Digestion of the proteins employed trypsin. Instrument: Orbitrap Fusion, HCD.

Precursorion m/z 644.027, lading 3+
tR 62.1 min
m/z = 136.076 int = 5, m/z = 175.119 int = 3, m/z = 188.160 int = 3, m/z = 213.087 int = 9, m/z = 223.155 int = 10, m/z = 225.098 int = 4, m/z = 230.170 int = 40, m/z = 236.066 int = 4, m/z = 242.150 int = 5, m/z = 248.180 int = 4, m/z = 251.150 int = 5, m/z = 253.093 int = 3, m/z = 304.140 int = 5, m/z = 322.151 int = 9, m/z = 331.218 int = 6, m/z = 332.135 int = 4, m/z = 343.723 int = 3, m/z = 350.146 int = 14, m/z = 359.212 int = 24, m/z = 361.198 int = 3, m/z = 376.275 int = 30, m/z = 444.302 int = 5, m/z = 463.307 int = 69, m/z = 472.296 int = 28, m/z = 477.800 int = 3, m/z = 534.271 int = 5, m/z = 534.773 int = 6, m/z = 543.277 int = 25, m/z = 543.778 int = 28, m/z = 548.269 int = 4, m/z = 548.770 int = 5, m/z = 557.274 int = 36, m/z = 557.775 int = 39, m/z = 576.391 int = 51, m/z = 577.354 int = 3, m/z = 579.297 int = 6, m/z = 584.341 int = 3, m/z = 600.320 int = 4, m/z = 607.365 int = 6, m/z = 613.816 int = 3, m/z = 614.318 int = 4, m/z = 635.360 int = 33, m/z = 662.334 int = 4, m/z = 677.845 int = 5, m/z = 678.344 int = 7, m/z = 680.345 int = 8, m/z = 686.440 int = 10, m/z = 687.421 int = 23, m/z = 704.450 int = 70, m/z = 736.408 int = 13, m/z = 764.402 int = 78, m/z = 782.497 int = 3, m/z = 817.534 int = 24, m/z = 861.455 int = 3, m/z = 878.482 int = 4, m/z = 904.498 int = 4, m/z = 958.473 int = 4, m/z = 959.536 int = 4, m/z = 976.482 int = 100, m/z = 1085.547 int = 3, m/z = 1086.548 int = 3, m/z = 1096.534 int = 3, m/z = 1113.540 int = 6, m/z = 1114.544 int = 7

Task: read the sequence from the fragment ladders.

For the precursor at m/z 644.027 in charge state 3+, the neutral mass is 1929.059 Da.

The y series is read from the C-terminus and starts from water plus a proton (19.018):
y1 376.275: +357.257 = K(+229.16)
y2 463.307: +87.032 = S
y3 576.391: +113.084 = L/I
y4 704.450: +128.059 = Q
y5 817.534: +113.084 = L/I
Last y ion to whole peptide (MH+): 1112.53 = a gap, not read here

Stepping through the b ions from the N-terminus, beginning from a proton (1.007):
b1 359.212: +358.205 = E with the terminal +229.16
b2 472.296: +113.084 = L/I
b3 635.360: +163.064 = Y
b4 764.402: +129.042 = E
b5 861.455: +97.053 = P
b6 976.482: +115.027 = D
b7 1113.540: +137.058 = H

The peptide that matches is (tmt)-ELYEPDHIQISK(tmt), with a calculated mass of 1929.061 Da. The masses do not tell L from I, so that choice is not read from the ladders.

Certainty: 99%
Peaks accounted for: imm. Y (136.076), internal-PD (213.087), y2-H2O++ (223.155), internal-DH-CO (225.098), cleaved tag (230.170), internal-IQ (242.150), internal-HI (251.150), internal-DH (253.093), a1 (331.218), y4-H2O++ (343.723), internal-PDH (350.146), b1 (359.212), y1 (376.275), a2 (444.302), y2 (463.307), b2 (472.296), y6++ (477.800), b7-H2O++ (548.269), b7-H2O++ isotope (548.770), b7++ (557.274), b7++ isotope (557.775), y3 (576.391), a3 (607.365), b8++ (613.816), b8++ isotope (614.318), b3 (635.360), b9++ (677.845), b9++ isotope (678.344), y4-H2O (686.440), y4-NH3 (687.421), y4 (704.450), a4 (736.408), b4 (764.402), y5 (817.534), b5 (861.455), b6-H2O (958.473), b6 (976.482), a7 (1085.547), a7 isotope (1086.548), b7 (1113.540), b7 isotope (1114.544)